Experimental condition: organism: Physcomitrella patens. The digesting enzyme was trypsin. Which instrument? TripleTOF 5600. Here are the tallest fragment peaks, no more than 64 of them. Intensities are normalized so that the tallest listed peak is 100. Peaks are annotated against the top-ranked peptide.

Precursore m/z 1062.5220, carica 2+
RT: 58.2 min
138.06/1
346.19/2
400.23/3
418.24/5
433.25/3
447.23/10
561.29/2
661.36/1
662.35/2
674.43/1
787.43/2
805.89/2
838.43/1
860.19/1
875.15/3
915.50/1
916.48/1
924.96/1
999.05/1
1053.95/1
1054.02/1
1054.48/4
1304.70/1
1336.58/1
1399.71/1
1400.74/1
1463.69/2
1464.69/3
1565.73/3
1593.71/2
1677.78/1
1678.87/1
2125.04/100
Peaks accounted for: y4 at 346.19 | y5 at 447.23 | y10 at 915.50 | y15 at 1463.69 | b4 at 433.25 | b6 at 661.36 | p-17^2+ at 1054.02
Plausible peptides: {"VLGYVESGM[+15.9949]EQGANLITGGGR": 0.90}
Modifications: oxidation on M9
Calculated monoisotopic mass: 2123.0317 Da
Explained intensity: 12%